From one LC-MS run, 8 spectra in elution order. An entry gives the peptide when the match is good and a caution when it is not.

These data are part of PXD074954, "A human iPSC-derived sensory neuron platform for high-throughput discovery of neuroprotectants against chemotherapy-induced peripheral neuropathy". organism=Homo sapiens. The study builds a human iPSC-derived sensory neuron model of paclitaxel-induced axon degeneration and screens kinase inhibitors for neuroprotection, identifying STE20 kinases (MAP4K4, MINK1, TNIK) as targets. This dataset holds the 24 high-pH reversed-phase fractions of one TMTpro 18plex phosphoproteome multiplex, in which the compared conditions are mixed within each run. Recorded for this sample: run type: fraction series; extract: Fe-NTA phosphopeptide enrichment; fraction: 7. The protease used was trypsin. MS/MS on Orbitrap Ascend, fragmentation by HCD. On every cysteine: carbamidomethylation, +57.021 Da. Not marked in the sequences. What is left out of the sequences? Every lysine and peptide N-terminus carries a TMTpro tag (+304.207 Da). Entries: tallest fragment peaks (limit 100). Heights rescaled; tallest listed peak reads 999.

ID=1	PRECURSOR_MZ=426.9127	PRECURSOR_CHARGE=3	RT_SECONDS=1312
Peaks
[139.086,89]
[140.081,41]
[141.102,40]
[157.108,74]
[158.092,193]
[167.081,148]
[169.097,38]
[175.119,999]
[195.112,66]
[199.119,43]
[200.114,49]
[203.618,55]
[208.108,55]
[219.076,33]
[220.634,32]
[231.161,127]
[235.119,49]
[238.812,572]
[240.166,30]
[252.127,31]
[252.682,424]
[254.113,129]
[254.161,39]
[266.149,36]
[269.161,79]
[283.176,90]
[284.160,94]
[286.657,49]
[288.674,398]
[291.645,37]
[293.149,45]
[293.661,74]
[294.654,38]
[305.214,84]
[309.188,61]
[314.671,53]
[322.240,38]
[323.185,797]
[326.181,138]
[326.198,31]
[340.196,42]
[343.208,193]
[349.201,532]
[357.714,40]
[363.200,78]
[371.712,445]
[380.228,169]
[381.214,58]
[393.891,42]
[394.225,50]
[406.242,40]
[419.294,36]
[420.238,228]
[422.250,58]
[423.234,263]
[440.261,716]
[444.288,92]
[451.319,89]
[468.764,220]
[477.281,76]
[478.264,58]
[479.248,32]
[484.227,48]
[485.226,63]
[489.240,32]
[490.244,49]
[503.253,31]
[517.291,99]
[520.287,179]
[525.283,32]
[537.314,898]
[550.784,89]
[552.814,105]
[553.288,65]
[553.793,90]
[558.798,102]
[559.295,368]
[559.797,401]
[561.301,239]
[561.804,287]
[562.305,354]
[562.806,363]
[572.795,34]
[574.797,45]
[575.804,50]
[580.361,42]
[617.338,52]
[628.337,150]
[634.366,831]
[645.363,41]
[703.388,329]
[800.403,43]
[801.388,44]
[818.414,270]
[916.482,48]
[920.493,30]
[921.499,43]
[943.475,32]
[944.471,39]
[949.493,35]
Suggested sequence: RDS[Dehydrated]PPPPAR [90%]
Elemental formula: C50[13C]7H92N16[15N]2O15
Share of listed intensity explained: 57%
Bonds covered: 8 of 8
Residues whose order the peaks leave open: none
Peak labels: [(139.086, "internal S[Dehydrated]P-CO"), (141.102, "internal PA-CO"), (157.108, "y1-H2O"), (158.092, "y1-NH3"), (167.081, "internal S[Dehydrated]P"), (169.097, "internal PA"), (175.119, "y1"), (195.112, "internal PP"), (220.634, "y4^2"), (231.161, "b1^2"), (266.149, "internal PPA"), (269.161, "y5^2"), (288.674, "b2^2"), (305.214, "whole tag"), (314.671, "b3-NH3^2"), (323.185, "b3^2"), (326.181, "y3-NH3"), (343.208, "y3"), (363.200, "b4-NH3^2"), (371.712, "b4^2"), (420.238, "b5^2"), (422.250, "y4-H2O"), (423.234, "y4-NH3"), (440.261, "y4"), (468.764, "b6^2"), (517.291, "b7^2"), (520.287, "y5-NH3"), (537.314, "y5"), (552.814, "b8^2"), (617.338, "y6-NH3"), (628.337, "b3-NH3"), (634.366, "y6"), (645.363, "b3"), (703.388, "y7"), (800.403, "y8-H2O"), (801.388, "y8-NH3"), (818.414, "y8")]

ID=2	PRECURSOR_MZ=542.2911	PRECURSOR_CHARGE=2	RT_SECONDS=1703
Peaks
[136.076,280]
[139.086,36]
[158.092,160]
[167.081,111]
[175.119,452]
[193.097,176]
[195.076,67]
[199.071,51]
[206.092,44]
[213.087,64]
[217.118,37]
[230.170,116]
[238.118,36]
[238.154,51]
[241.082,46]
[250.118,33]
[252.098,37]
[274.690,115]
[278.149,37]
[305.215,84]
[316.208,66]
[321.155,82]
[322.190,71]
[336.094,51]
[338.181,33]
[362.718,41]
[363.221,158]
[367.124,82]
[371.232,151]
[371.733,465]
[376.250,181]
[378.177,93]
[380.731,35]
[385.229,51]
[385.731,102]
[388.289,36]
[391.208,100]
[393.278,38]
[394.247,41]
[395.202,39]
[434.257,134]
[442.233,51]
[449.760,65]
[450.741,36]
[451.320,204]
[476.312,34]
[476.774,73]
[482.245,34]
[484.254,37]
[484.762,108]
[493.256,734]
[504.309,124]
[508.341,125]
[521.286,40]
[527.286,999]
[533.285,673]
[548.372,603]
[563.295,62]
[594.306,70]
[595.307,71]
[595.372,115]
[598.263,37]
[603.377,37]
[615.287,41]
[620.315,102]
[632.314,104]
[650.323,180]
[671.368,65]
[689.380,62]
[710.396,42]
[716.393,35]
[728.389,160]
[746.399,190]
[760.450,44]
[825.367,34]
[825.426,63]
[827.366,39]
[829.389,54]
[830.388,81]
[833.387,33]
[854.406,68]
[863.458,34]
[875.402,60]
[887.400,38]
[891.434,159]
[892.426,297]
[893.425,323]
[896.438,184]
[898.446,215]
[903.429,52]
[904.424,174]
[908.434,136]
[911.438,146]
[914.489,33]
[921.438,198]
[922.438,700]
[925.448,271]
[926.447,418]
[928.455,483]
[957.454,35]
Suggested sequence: ESS[Dehydrated]VGYR [85%]
Elemental formula: C41[13C]7H75N11[15N]2O15
Share of listed intensity explained: 21%
Bonds covered: 5 of 6
Residues whose order the peaks leave open: S3-V4
Peak labels: [(136.076, "Y immonium"), (158.092, "y1-NH3"), (175.119, "y1"), (305.215, "whole tag"), (321.155, "y2-NH3"), (338.181, "y2"), (378.177, "y3-NH3"), (395.202, "y3"), (434.257, "b1"), (521.286, "b2"), (533.285, "p-H2O^2"), (563.295, "y5"), (632.314, "y6-H2O"), (650.323, "y6"), (671.368, "b4-H2O"), (689.380, "b4"), (728.389, "b5-H2O"), (746.399, "b5")]

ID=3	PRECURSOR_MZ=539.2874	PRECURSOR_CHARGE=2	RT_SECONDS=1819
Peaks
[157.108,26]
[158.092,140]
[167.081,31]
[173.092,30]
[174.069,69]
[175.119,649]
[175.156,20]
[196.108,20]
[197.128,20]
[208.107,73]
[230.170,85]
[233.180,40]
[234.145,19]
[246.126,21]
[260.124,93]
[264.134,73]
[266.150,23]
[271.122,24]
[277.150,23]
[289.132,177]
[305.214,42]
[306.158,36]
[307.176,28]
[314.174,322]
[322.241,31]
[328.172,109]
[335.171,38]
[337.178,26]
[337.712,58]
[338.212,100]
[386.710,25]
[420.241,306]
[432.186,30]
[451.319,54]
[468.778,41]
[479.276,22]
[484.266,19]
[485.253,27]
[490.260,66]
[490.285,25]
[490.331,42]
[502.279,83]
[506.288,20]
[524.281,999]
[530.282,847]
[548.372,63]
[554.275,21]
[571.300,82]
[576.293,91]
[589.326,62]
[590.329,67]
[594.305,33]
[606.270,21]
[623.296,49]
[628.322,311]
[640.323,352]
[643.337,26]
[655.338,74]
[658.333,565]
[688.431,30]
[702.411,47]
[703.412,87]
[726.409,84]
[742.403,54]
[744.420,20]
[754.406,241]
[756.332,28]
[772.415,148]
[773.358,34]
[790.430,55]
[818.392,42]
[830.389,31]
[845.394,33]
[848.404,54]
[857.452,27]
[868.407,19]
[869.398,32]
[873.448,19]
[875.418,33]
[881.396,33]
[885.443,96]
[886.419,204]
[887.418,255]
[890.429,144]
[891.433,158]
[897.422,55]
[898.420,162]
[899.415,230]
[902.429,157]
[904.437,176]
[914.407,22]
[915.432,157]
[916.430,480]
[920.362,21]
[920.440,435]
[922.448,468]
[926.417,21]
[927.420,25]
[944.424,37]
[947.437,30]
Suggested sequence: DSS[Dehydrated]PVMR [85%]
Elemental formula: C39[13C]7H77N11[15N]2O14S
Share of listed intensity explained: 36%
Bonds covered: 5 of 6
Residues whose order the peaks leave open: P4-V5
Peak labels: [(157.108, "y1-H2O"), (158.092, "y1-NH3"), (175.119, "y1"), (266.150, "internal S[Dehydrated]PV"), (277.150, "y5-H2O^2"), (289.132, "y2-NH3"), (305.214, "whole tag"), (306.158, "y2"), (420.241, "b1"), (479.276, "a2"), (484.266, "y4-H2O"), (485.253, "y4-NH3"), (502.279, "y4"), (530.282, "p-H2O^2"), (554.275, "y5-NH3"), (571.300, "y5"), (576.293, "b3"), (640.323, "y6-H2O"), (655.338, "b4-H2O"), (658.333, "y6"), (744.420, "a5"), (754.406, "b5-H2O"), (772.415, "b5"), (885.443, "b6-H2O")]

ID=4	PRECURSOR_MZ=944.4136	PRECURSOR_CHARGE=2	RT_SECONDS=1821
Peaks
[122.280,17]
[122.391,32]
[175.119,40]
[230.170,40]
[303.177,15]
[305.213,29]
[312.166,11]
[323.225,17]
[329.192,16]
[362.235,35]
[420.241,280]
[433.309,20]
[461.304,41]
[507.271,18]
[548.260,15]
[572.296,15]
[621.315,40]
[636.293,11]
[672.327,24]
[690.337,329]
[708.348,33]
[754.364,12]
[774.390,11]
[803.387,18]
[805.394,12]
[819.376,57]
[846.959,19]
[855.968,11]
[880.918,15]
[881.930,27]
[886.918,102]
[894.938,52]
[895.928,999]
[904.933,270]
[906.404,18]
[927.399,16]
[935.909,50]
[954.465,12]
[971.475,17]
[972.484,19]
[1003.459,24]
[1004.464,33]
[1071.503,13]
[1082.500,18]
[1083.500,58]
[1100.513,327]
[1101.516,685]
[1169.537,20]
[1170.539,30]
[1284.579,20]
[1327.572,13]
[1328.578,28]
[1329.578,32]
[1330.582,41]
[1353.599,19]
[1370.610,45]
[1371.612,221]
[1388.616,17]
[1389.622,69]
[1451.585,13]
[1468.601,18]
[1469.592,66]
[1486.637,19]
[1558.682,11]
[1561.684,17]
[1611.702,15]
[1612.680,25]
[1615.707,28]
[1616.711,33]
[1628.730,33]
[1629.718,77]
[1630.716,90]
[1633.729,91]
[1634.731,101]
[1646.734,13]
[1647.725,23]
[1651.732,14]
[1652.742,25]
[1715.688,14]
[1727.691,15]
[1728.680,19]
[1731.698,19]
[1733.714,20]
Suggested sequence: N[Deamidated]S[Phospho]NSPPSPSSMNQR [85%]
Elemental formula: C66[13C]7H120N21[15N]2O31PS
Share of listed intensity explained: 25%
Bonds covered: 8 of 13
Residues whose order the peaks leave open: S2-S4, P8-S10, M11-N12
Peak labels: [(175.119, "y1"), (303.177, "y2"), (305.213, "whole tag"), (420.241, "b1"), (548.260, "y4"), (690.337, "b4-H3PO4"), (819.376, "y7"), (906.404, "y8"), (935.909, "p-NH3^2"), (971.475, "b7-H3PO4"), (972.484, "b7-H3PO4 13C"), (1003.459, "y9"), (1082.500, "y10-H2O"), (1100.513, "y10"), (1169.537, "y11-H2O"), (1370.610, "y13-H3PO4")]

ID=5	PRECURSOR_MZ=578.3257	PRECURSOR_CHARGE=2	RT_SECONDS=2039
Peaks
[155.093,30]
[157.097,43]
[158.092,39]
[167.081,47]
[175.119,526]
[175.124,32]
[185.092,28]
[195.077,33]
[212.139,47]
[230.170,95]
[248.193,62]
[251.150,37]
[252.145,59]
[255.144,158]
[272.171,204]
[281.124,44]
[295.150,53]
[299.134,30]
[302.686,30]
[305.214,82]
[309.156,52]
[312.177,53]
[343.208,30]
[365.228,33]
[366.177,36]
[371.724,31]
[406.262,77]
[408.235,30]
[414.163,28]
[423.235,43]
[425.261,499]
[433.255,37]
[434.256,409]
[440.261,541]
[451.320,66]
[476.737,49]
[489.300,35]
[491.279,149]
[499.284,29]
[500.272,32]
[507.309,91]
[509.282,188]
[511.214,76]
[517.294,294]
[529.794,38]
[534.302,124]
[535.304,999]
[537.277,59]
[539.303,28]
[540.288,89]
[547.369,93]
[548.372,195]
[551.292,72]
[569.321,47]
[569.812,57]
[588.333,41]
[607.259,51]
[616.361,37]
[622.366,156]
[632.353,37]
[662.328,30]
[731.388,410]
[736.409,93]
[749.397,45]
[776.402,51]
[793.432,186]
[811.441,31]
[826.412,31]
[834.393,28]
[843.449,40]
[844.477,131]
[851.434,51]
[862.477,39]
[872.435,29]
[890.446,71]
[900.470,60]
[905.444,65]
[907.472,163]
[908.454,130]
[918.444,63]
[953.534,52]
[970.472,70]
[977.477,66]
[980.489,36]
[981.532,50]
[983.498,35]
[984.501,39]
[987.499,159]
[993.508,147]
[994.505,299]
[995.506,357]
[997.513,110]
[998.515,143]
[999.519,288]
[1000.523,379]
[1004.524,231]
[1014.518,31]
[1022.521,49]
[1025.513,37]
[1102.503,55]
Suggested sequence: S[Dehydrated]IEDLHR [70%]; alternatively SIE[Dehydrated]DLHR [10%]; alternatively SLE[Dehydrated]DIHR [10%]
Peak labels (best match): [(158.092, "y1-NH3"), (175.119, "y1"), (295.150, "y2-NH3"), (305.214, "whole tag"), (312.177, "y2"), (408.235, "y3-NH3"), (425.261, "y3"), (540.288, "y4"), (569.321, "p-H2O^2"), (569.812, "p-NH3^2"), (616.361, "b3"), (731.388, "b4"), (844.477, "b5"), (953.534, "a6"), (981.532, "b6")]

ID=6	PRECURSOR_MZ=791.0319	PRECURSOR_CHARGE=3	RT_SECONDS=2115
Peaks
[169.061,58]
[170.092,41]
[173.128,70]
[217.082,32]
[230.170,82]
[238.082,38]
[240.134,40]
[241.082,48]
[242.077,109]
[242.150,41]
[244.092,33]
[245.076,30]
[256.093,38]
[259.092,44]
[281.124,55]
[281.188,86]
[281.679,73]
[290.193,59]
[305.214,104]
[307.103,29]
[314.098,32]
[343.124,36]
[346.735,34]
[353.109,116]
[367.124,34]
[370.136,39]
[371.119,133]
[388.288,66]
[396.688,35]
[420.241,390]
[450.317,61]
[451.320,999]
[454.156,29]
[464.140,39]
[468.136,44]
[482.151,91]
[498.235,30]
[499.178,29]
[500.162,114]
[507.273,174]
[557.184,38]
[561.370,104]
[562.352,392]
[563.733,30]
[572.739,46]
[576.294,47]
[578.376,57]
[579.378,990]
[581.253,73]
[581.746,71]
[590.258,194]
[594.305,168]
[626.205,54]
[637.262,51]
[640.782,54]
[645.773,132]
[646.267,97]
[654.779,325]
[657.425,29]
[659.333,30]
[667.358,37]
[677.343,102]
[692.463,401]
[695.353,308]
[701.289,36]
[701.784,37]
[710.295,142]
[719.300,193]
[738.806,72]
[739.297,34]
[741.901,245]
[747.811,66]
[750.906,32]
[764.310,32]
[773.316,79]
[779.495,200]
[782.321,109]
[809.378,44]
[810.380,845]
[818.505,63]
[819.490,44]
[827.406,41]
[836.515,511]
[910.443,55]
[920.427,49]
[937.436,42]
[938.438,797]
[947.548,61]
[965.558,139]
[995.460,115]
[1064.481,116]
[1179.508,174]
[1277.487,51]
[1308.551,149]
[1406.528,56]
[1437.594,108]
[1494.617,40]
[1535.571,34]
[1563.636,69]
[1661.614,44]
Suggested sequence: N[Deamidated]S[Phospho]STDQGSDEEGSLQK [75%]
Peak labels: [(217.082, "internal TD"), (241.082, "internal EE-H2O"), (242.150, "internal LQ"), (244.092, "internal DQ"), (245.076, "internal DE"), (259.092, "internal EE"), (281.679, "y2-NH3^2"), (290.193, "y2^2"), (305.214, "whole tag"), (346.735, "y3^2"), (420.241, "b1"), (451.320, "y1"), (561.370, "y2-H2O"), (562.352, "y2-NH3"), (576.294, "b3-H3PO4"), (579.378, "y2"), (677.343, "y10^2"), (692.463, "y3"), (779.495, "y4"), (818.505, "y5-H2O"), (819.490, "y5-NH3"), (836.515, "y5"), (920.427, "b6-H3PO4"), (947.548, "y6-H2O"), (965.558, "y6"), (1064.481, "b8-H3PO4"), (1179.508, "b9-H3PO4"), (1277.487, "b9"), (1308.551, "b10-H3PO4"), (1406.528, "b10"), (1437.594, "b11-H3PO4"), (1494.617, "b12-H3PO4"), (1535.571, "b11"), (1661.614, "b13-H2O")]

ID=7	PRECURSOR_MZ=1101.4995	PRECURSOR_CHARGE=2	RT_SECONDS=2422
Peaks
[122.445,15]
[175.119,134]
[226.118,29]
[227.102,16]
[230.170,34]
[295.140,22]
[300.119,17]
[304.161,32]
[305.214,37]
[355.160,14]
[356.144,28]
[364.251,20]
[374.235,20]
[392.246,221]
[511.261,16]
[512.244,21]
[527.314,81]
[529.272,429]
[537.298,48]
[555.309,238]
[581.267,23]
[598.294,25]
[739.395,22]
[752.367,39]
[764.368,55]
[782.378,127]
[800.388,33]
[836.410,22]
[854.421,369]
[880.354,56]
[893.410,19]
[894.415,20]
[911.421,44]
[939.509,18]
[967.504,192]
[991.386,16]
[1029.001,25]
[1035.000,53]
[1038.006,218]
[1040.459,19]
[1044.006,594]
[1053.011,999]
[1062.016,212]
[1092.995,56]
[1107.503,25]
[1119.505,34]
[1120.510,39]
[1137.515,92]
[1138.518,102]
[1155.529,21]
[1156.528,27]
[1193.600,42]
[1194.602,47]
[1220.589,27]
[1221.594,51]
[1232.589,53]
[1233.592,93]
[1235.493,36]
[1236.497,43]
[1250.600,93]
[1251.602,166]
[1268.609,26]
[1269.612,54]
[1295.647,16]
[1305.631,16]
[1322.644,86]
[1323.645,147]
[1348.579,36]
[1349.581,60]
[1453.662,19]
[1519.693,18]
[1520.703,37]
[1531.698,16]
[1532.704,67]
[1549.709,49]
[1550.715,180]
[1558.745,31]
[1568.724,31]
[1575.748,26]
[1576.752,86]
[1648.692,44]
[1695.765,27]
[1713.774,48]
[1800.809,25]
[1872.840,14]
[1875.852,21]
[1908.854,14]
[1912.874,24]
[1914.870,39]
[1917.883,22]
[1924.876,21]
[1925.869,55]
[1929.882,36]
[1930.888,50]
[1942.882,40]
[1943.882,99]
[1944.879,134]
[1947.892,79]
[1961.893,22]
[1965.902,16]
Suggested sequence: SYPSDLPEEPSS[Phospho]PQER [95%]
Elemental formula: C85[13C]7H142N21[15N]2O37P
Share of listed intensity explained: 39%
Bonds covered: 10 of 15
Residues whose order the peaks leave open: P3-S4, P7-E8, P10-S12, P13-Q14
Peak labels: [(175.119, "y1"), (300.119, "internal PSD"), (304.161, "y2"), (305.214, "whole tag"), (355.160, "internal PQE"), (356.144, "internal PEE"), (364.251, "a1"), (392.246, "b1"), (511.261, "y4-H2O"), (512.244, "y4-NH3"), (527.314, "a2"), (529.272, "y4"), (537.298, "b2-H2O"), (555.309, "b2"), (598.294, "y5-H3PO4"), (739.395, "b4"), (782.378, "y7-H3PO4"), (836.410, "b5-H2O"), (854.421, "b5"), (880.354, "y7"), (911.421, "y8-H3PO4"), (939.509, "a6"), (967.504, "b6"), (991.386, "y8-H2O"), (1040.459, "y9-H3PO4"), (1092.995, "p-NH3^2"), (1137.515, "y10-H3PO4"), (1138.518, "y10-H3PO4 13C"), (1193.600, "b8"), (1194.602, "b8 13C"), (1235.493, "y10"), (1236.497, "y10 13C"), (1250.600, "y11-H3PO4"), (1322.644, "b9"), (1348.579, "y11"), (1549.709, "y14-H3PO4"), (1575.748, "b12-H3PO4")]

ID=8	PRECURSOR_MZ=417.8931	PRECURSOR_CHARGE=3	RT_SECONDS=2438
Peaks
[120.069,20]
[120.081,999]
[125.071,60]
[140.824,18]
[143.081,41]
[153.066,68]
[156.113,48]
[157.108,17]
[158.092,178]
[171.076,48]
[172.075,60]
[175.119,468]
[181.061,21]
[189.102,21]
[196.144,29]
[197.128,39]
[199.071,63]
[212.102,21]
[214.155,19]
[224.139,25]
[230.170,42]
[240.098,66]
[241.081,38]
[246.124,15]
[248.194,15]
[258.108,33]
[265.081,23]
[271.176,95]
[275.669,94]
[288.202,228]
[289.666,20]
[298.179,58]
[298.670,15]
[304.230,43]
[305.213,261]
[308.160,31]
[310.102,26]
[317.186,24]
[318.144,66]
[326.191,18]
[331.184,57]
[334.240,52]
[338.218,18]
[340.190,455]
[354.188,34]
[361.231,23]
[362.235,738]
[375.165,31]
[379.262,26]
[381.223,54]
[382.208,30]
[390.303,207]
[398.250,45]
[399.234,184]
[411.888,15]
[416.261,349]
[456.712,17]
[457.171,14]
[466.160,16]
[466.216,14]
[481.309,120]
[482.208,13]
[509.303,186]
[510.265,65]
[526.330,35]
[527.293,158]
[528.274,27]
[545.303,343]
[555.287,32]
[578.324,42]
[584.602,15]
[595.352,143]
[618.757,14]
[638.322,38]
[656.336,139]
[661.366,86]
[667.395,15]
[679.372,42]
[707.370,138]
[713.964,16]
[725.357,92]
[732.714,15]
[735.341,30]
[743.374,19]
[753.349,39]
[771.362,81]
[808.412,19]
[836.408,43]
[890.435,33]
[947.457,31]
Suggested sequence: GFSE[Dehydrated]EQLR [45%]; alternatively GFS[Dehydrated]EEQLR [40%]
The site of the modification is ambiguous.
Peak labels (best match): [(120.081, "F immonium"), (157.108, "y1-H2O"), (158.092, "y1-NH3"), (171.076, "internal SE[Dehydrated]-CO"), (175.119, "y1"), (181.061, "internal SE[Dehydrated]-H2O"), (199.071, "internal SE[Dehydrated]"), (240.098, "internal EQ-H2O"), (241.081, "internal E[Dehydrated]E"), (258.108, "internal EQ"), (271.176, "y2-NH3"), (288.202, "y2"), (305.213, "whole tag"), (334.240, "a1"), (362.235, "b1"), (398.250, "y3-H2O"), (399.234, "y3-NH3"), (411.888, "p-H2O^3"), (416.261, "y3"), (481.309, "a2"), (509.303, "b2"), (527.293, "y4-H2O"), (528.274, "y4-NH3"), (545.303, "y4"), (578.324, "b3-H2O"), (638.322, "y5-H2O"), (656.336, "y5"), (679.372, "a4"), (707.370, "b4"), (725.357, "y6-H2O"), (743.374, "y6"), (808.412, "a5"), (836.408, "b5"), (890.435, "y7")]